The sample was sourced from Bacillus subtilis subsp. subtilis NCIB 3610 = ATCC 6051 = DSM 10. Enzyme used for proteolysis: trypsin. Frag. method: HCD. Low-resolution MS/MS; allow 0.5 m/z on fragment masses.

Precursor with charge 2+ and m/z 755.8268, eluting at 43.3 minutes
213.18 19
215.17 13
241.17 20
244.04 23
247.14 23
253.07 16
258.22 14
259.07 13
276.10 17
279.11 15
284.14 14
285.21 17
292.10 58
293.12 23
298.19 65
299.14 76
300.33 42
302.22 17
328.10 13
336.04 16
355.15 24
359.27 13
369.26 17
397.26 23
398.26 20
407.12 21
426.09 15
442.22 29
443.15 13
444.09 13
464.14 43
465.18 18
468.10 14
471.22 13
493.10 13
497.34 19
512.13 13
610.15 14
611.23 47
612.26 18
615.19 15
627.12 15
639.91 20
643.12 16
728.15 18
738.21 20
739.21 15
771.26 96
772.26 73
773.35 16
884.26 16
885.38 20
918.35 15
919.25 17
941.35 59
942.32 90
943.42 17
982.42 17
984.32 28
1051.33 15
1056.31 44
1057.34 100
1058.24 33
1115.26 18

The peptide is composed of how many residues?
It has 13 residues.

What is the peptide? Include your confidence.
* GAYYDGIC[Carbamidomethyl]FGMTR [0.99]

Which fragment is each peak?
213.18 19 unknown
215.17 13 unknown
241.17 20 unknown
244.04 23 unknown
247.14 23 unknown
253.07 16 unknown
258.22 14 unknown
259.07 13 unknown
276.10 17 y2+
279.11 15 unknown
284.14 14 unknown
285.21 17 unknown
292.10 58 b3+
293.12 23 unknown
298.19 65 unknown
299.14 76 unknown
300.33 42 unknown
302.22 17 unknown
328.10 13 unknown
336.04 16 unknown
355.15 24 unknown
359.27 13 unknown
369.26 17 unknown
397.26 23 unknown
398.26 20 unknown
407.12 21 y3+
426.09 15 unknown
442.22 29 unknown
443.15 13 unknown
444.09 13 unknown
464.14 43 y4+
465.18 18 y4+ isotope
468.10 14 unknown
471.22 13 y8++
493.10 13 unknown
497.34 19 unknown
512.13 13 unknown
610.15 14 y10++ or b6-NH3+
611.23 47 y5+
612.26 18 y5+ isotope
615.19 15 unknown
627.12 15 b6+
639.91 20 unknown
643.12 16 unknown
728.15 18 unknown
738.21 20 unknown
739.21 15 unknown
771.26 96 y6+
772.26 73 unknown
773.35 16 unknown
884.26 16 y7+
885.38 20 unknown
918.35 15 unknown
919.25 17 unknown
941.35 59 y8+
942.32 90 unknown
943.42 17 unknown
982.42 17 unknown
984.32 28 unknown
1051.33 15 unknown
1056.31 44 y9+
1057.34 100 unknown
1058.24 33 unknown
1115.26 18 unknown

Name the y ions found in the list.
y2, y3, y4, y5, y6, y7, y8 and y9.

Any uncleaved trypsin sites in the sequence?
There are none.